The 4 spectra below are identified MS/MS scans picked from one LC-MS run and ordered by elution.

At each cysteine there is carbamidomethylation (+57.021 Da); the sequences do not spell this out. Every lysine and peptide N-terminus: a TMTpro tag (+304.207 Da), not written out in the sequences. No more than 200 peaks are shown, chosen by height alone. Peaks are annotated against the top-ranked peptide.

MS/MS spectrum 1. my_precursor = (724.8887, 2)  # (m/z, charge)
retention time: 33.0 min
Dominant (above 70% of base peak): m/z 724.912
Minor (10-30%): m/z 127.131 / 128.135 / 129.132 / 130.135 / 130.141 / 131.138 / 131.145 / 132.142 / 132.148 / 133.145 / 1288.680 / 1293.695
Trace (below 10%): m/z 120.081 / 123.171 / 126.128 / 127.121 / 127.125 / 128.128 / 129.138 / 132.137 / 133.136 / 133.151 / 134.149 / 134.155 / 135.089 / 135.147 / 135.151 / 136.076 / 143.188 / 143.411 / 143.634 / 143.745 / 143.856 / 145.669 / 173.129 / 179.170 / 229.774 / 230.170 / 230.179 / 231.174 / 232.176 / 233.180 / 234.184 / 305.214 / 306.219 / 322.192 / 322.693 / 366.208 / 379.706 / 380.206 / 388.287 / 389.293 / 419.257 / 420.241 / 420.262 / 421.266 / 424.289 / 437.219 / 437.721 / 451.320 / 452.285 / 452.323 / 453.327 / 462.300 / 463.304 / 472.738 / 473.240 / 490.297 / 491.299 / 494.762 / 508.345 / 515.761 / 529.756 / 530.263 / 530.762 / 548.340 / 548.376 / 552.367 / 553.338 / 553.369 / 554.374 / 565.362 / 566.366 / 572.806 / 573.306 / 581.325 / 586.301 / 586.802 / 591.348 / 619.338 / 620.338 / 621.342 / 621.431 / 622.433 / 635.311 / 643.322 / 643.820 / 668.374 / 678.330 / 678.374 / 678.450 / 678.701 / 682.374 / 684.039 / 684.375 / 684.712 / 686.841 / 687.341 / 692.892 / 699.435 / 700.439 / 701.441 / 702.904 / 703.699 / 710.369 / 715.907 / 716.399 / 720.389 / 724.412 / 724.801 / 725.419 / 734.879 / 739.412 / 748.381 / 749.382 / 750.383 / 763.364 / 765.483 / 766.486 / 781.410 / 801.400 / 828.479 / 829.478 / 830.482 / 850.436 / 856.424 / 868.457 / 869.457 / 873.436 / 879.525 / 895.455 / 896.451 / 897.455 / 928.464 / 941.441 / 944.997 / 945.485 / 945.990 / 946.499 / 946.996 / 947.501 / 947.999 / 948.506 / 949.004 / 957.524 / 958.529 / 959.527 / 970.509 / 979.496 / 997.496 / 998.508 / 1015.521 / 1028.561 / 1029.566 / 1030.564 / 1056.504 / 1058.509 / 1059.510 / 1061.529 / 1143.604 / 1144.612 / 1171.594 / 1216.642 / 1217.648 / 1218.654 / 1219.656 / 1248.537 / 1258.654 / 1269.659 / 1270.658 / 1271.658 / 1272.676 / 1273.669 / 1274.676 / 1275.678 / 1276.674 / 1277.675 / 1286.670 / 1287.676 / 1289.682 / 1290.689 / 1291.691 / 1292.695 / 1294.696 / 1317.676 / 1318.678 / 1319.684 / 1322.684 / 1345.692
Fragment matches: 120.081 Imm-F | 126.128 reporter ion | 127.121 reporter ion | 127.125 reporter ion | 127.131 reporter ion | 128.128 reporter ion | 128.135 reporter ion | 129.132 reporter ion | 129.138 reporter ion | 130.135 reporter ion | 130.141 reporter ion | 131.138 reporter ion | 131.145 reporter ion | 132.137 reporter ion | 132.142 reporter ion | 132.148 reporter ion | 133.145 reporter ion | 133.151 reporter ion | 134.149 reporter ion | 134.155 reporter ion | 135.147 reporter ion | 135.151 reporter ion | 305.214 intact tag | 306.219 intact tag 13C | 424.289 a1 | 451.320 y1 | 452.285 b1 | 452.323 y1 13C | 453.327 y1 13C2 | 508.345 y2 | 553.338 a2 | 581.325 b2 | 668.374 y3 | 682.374 a3 | 710.369 b3 | 739.412 y4 | 781.410 b4 | 850.436 y5-18 | 868.457 y5 | 869.457 y5 13C | 941.441 b5 | 979.496 y6-18 | 997.496 y6 | 998.508 y6 13C
Ranking:
1. FEEACGK [90%]
PTMs: only the fixed ones
Elemental formula: C51[13C]14H103N11[15N]4O19S
Mass error: +0.1 ppm
Backbone bonds with an ion: 6 of 6
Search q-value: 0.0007
Protein: RalA-binding protein 1 (Ralbp1, Q62172)
Position in protein: 287-293
Likely co-fragmented peptide: NAEEFTK (2+, m/z 723.91): 490.297 b2 | 552.367 y2 | 619.338 b3 | 699.435 y3 | 748.381 b4 | 828.479 y4 | 895.455 b5 | 957.524 y5 | 1028.561 y6

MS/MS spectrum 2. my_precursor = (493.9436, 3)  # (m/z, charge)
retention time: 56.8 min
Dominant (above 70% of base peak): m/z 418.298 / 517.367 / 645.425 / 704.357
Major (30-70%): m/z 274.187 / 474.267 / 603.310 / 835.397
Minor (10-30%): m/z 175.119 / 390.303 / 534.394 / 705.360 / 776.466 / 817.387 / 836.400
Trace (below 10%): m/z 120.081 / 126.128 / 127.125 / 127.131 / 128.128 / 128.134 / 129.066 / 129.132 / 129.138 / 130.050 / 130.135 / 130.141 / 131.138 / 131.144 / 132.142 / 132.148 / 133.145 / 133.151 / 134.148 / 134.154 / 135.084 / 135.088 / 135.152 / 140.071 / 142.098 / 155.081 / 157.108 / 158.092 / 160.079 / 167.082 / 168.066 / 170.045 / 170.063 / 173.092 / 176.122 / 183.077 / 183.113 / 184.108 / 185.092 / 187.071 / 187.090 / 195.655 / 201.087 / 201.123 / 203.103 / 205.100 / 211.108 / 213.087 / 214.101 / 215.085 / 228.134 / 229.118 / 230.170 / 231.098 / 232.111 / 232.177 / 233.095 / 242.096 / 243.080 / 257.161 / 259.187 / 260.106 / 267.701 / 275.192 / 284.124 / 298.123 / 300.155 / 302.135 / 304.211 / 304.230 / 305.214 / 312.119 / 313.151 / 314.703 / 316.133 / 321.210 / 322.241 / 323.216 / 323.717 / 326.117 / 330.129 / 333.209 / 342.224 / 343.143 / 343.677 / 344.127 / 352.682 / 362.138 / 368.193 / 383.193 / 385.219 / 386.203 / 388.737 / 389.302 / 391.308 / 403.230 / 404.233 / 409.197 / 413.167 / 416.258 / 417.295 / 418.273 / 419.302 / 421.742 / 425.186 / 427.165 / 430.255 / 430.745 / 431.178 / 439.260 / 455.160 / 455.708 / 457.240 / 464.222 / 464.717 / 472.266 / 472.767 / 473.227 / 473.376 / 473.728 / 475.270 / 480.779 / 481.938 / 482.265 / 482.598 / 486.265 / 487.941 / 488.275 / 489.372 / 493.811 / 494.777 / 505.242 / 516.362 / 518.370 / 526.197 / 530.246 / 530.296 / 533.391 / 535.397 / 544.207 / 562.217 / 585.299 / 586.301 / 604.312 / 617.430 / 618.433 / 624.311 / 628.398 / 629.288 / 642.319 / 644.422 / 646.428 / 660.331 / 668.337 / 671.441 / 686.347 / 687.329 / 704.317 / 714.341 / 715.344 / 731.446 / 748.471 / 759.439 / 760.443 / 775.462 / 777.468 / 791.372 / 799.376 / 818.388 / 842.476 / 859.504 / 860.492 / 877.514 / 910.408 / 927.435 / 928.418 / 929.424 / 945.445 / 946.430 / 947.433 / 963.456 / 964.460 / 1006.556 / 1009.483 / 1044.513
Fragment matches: 126.128 reporter ion | 127.125 reporter ion | 127.131 reporter ion | 128.128 reporter ion | 128.134 reporter ion | 129.132 reporter ion | 129.138 reporter ion | 130.135 reporter ion | 130.141 reporter ion | 131.138 reporter ion | 131.144 reporter ion | 132.142 reporter ion | 132.148 reporter ion | 133.145 reporter ion | 133.151 reporter ion | 134.148 reporter ion | 134.154 reporter ion | 135.152 reporter ion | 157.108 y1-18 | 158.092 y1-17 | 173.092 internal EA-28 | 175.119 y1 | 176.122 y1 13C | 183.077 internal EA-18 | 201.087 internal EA | 201.123 internal EV-28 | 203.103 internal TE-28 | 205.100 internal MT-28 | 211.108 internal EV-18 | 213.087 internal TE-18 | 215.085 internal MT-18 | 228.134 internal VQ | 229.118 internal EV | 231.098 internal TE | 232.111 internal QM-28 | 233.095 internal MT | 257.161 y2-17 | 260.106 internal QM | 274.187 y2 | 275.192 y2 13C | 284.124 internal TEA-18 | 300.155 internal AEV | 302.135 internal TEA | 305.214 intact tag | 312.119 internal EAE-18 | 330.129 internal EAE | 343.677 y6-18^2 | 344.127 internal MTE-18 | 352.682 y6^2 | 362.138 internal MTE | 385.219 y3-18 | 386.203 y3-17 | 390.303 a1 | 391.308 a1 13C | 403.230 y3 | 404.233 y3 13C | 409.197 y7-18^2 | 418.298 b1 | 419.302 b1 13C | 431.178 internal TEAE | 457.240 y4-17 | 473.227 y8-18^2 | 473.728 y8-18^2 13C | 474.267 y4 | 475.270 y4 13C | 487.941 parent-18^3 | 488.275 parent-18^3 13C | 489.372 a2 | 517.367 b2 | 518.370 b2 13C | 585.299 y5-18 | 586.301 y5-18 13C | 603.310 y5 | 604.312 y5 13C | 617.430 a3 | 618.433 a3 13C | 628.398 b3-17 | 645.425 b3 | 646.428 b3 13C | 686.347 y6-18 | 687.329 y6-17 | 704.357 y6 | 705.360 y6 13C | 748.471 a4 | 759.439 b4-17 | 760.443 b4-17 13C | 776.466 b4 | 777.468 b4 13C | 817.387 y7-18 | 818.388 y7-18 13C | 835.397 y7 | 836.400 y7 13C | 859.504 b5-18 | 860.492 b5-17 | 877.514 b5 | 945.445 y8-18 | 946.430 y8-17 | 947.433 y8-17 13C | 963.456 y8 | 964.460 y8 13C | 1006.556 b6 | 1044.513 y9-18
Ranking:
1. IVQMTEAEVR [99%]
PTMs: only the fixed ones
Elemental formula: C57[13C]7H111N15[15N]2O20S
Mass error: +0.1 ppm
Backbone bonds with an ion: 9 of 9
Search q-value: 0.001
Protein: Serine/threonine-protein phosphatase PP1-beta catalytic subunit (Ppp1cb, P62141)
Position in protein: 26-35

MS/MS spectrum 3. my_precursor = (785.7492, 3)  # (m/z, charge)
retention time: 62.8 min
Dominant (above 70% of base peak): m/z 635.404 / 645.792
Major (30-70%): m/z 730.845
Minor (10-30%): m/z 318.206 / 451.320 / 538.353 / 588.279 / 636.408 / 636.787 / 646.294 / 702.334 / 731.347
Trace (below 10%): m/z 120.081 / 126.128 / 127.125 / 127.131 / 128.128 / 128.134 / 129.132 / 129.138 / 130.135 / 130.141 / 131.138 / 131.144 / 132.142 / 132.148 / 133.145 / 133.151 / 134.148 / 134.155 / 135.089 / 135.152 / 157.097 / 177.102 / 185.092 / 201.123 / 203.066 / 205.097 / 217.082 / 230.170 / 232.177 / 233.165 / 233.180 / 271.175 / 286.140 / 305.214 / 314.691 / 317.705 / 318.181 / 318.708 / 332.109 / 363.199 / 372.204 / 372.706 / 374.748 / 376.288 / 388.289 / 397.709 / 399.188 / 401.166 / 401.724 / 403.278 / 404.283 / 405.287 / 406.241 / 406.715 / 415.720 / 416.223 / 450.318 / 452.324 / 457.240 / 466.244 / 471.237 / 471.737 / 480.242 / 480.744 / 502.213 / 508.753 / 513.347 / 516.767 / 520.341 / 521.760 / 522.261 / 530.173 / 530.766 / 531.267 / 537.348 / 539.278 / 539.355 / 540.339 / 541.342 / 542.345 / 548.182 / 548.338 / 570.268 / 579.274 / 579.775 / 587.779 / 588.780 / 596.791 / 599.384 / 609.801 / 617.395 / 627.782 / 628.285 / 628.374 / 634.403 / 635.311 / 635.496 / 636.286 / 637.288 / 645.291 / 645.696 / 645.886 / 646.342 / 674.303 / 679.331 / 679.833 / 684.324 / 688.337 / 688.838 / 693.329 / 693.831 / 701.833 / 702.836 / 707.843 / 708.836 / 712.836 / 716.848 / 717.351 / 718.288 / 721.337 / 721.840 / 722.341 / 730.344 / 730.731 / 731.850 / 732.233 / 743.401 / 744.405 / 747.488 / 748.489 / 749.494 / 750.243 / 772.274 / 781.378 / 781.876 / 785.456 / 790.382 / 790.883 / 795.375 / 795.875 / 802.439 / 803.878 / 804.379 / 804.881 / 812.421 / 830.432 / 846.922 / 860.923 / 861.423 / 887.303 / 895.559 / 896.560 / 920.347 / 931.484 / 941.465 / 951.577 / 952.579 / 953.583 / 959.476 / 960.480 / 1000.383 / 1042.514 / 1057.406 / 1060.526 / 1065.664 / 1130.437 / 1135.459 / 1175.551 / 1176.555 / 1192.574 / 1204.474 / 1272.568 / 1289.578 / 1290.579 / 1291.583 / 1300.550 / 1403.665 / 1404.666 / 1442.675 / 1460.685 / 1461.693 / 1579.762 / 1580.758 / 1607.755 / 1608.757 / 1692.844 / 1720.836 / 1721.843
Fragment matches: 120.081 Imm-F | 126.128 reporter ion | 127.125 reporter ion | 127.131 reporter ion | 128.128 reporter ion | 128.134 reporter ion | 129.132 reporter ion | 129.138 reporter ion | 130.135 reporter ion | 130.141 reporter ion | 131.138 reporter ion | 131.144 reporter ion | 132.142 reporter ion | 132.148 reporter ion | 133.145 reporter ion | 133.151 reporter ion | 134.148 reporter ion | 134.155 reporter ion | 135.152 reporter ion | 157.097 internal PS-28 | 177.102 internal GF-28 | 185.092 internal PS | 203.066 internal SD | 205.097 internal GF | 217.082 internal SE | 271.175 b2^2 | 286.140 internal DIG | 305.214 intact tag | 314.691 b3^2 | 318.181 internal IGF | 318.206 y3^2 | 318.708 y3^2 13C | 332.109 internal DSE | 363.199 b4-18^2 | 372.204 b4^2 | 372.706 b4^2 13C | 374.748 y4^2 | 376.288 a1 | 401.166 internal DDIG | 404.283 b1 | 405.287 b1 13C | 406.715 b5-18^2 | 415.720 b5^2 | 416.223 b5^2 13C | 451.320 y1 | 452.324 y1 13C | 471.237 b6-18^2 | 471.737 b6-18^2 13C | 480.242 b6^2 | 480.744 b6^2 13C | 513.347 a2 | 520.341 y2-18 | 521.760 b7-18^2 | 522.261 b7-18^2 13C | 530.766 b7^2 | 531.267 b7^2 13C | 538.353 y2 | 539.355 y2 13C | 541.342 b2 | 542.345 b2 13C | 579.274 b8-18^2 | 579.775 b8-18^2 13C | 588.279 b8^2 | 588.780 b8^2 13C | 617.395 y3-18 | 628.374 b3 | 635.404 y3 | 636.408 y3 13C | 636.787 b9-18^2 | 637.288 b9-18^2 13C | 645.792 b9^2 | 646.294 b9^2 13C | 693.329 b10-18^2 | 693.831 b10-18^2 13C | 702.334 b10^2 | 702.836 b10^2 13C | 721.840 b11-18^2 | 722.341 b11-18^2 13C | 730.845 b11^2 | 731.347 b11^2 13C | 731.850 b11^2 13C2 | 743.401 b4 | 744.405 b4 13C | 748.489 y4 | 749.494 y4 13C | 795.375 b12-18^2 | 795.875 b12-18^2 13C | 802.439 a5 | 804.379 b12^2 | 804.881 b12^2 13C | 812.421 b5-18 | 830.432 b5 | 860.923 b13^2 | 861.423 b13^2 13C | 895.559 y5 | 896.560 y5 13C | 931.484 a6 | 941.465 b6-18 | 952.579 y6 | 953.583 y6 13C | 959.476 b6 | 960.480 b6 13C | 1042.514 b7-18 | 1060.526 b7 | 1065.664 y7 | 1175.551 b8 | 1176.555 b8 13C | 1272.568 b9-18 | 1290.579 b9 | 1291.583 b9 13C | 1403.665 b10 | 1404.666 b10 13C | 1442.675 b11-18 | 1460.685 b11 | 1461.693 b11 13C | 1579.762 a12 | 1580.758 a12 13C | 1607.755 b12 | 1608.757 b12 13C | 1692.844 a13 | 1720.836 b13 | 1721.843 b13 13C
Ranking:
1. VHSDSETDDIGFIPSK [99%]
PTMs: only the fixed ones
Elemental formula: C91[13C]14H165N21[15N]4O35
Mass error: +0.3 ppm
Backbone bonds with an ion: 15 of 15
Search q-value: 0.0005
Protein: Disks large homolog 4 (Dlg4, Q62108)
Position in protein: 476-491

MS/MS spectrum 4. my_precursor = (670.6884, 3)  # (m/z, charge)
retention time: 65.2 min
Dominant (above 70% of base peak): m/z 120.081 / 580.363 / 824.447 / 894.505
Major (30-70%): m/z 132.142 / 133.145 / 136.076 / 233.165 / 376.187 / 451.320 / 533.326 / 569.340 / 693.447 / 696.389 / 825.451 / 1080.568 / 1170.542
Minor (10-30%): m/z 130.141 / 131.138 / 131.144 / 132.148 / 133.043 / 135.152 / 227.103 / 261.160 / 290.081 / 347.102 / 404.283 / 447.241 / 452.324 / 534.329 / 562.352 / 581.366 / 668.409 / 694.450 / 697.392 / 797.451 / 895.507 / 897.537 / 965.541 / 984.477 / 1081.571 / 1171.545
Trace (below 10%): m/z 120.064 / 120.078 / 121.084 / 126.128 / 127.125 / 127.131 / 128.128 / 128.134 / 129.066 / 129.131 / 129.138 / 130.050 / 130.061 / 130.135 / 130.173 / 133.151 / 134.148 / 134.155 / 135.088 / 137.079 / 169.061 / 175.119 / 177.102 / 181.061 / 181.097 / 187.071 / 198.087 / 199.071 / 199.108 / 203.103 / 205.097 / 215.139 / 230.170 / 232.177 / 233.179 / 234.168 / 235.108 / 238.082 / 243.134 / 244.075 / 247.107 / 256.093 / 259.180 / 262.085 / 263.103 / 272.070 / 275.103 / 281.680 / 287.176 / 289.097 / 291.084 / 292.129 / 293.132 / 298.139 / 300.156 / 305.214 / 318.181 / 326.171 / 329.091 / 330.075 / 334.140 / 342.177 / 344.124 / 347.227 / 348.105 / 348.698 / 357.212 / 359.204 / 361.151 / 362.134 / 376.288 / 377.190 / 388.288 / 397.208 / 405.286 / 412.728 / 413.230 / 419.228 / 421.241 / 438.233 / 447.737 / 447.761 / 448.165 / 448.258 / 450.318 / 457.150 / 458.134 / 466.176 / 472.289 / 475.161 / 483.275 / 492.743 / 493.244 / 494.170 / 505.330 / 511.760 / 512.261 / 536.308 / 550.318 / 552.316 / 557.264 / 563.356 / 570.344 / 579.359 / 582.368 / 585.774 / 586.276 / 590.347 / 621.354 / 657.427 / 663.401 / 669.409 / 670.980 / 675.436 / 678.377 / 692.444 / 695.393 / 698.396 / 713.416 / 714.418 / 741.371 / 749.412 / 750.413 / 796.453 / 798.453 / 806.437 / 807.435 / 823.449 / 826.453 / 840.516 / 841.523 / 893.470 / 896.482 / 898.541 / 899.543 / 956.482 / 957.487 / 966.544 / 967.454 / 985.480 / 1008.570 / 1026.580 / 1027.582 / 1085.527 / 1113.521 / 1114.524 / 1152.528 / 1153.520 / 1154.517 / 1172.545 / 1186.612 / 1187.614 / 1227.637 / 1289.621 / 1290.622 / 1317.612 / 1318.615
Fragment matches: 120.081 Imm-F | 121.084 Imm-F 13C | 126.128 reporter ion | 127.125 reporter ion | 127.131 reporter ion | 128.128 reporter ion | 128.134 reporter ion | 129.131 reporter ion | 129.138 reporter ion | 130.135 reporter ion | 130.141 reporter ion | 131.138 reporter ion | 131.144 reporter ion | 132.142 reporter ion | 132.148 reporter ion | 133.043 Imm-C(cam) | 133.145 reporter ion | 133.151 reporter ion | 134.148 reporter ion | 134.155 reporter ion | 135.152 reporter ion | 136.076 Imm-Y | 137.079 Imm-Y 13C | 169.061 internal EG-18 | 177.102 internal GF-28 | 187.071 internal EG | 205.097 internal GF | 215.139 internal LE-28 | 233.165 internal FL-28 | 234.168 internal FL-28 13C | 243.134 internal LE | 261.160 internal FL | 262.085 internal CE-28 | 272.070 internal CE-18 | 281.680 y2-18^2 | 289.097 internal QC | 290.081 internal CE | 291.084 internal CE 13C | 292.129 internal YQ | 293.132 internal YQ 13C | 305.214 intact tag | 318.181 internal GFL | 329.091 internal CEG-18 | 334.140 internal EGF | 347.102 internal CEG | 347.227 y3^2 | 348.105 internal CEG 13C | 376.288 a1 | 404.283 b1 | 405.286 b1 13C | 451.320 y1 | 452.324 y1 13C | 475.161 internal QCEG | 494.170 internal CEGF | 505.330 a2 | 533.326 b2 | 534.329 b2 13C | 562.352 y2-18 | 563.356 y2-18 13C | 580.363 y2 | 581.366 y2 13C | 582.368 y2 13C2 | 675.436 y3-18 | 678.377 b3-18 | 693.447 y3 | 694.450 y3 13C | 696.389 b3 | 697.392 b3 13C | 698.396 b3 13C2 | 796.453 a4 | 806.437 b4-18 | 807.435 b4-18 13C | 824.447 b4 | 825.451 b4 13C | 826.453 b4 13C2 | 840.516 y4 | 841.523 y4 13C | 897.537 y5 | 898.541 y5 13C | 899.543 y5 13C2 | 956.482 a5 | 957.487 a5 13C | 967.454 b5-17 | 984.477 b5 | 985.480 b5 13C | 1008.570 y6-18 | 1026.580 y6 | 1027.582 y6 13C | 1085.527 a6 | 1113.521 b6 | 1114.524 b6 13C | 1152.528 b7-18 | 1153.520 b7-17 | 1154.517 b7-17 13C | 1170.542 b7 | 1171.545 b7 13C | 1172.545 b7 13C2 | 1186.612 y7 | 1187.614 y7 13C | 1289.621 a8 | 1290.622 a8 13C | 1317.612 b8 | 1318.615 b8 13C
Ranking:
1. VEYQCEGFLEK [99%]
PTMs: only the fixed ones
Elemental formula: C78[13C]14H142N16[15N]4O27S
Mass error: +0.4 ppm
Backbone bonds with an ion: 10 of 10
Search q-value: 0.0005

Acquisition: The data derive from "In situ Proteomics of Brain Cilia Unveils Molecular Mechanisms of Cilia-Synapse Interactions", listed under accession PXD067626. The sample comes from Mus musculus. Sample details: extract: streptavidin-enriched biotinylated proteins; fraction: fraction 4. The proteins had been digested by trypsin. MS/MS fragmentation: HCD.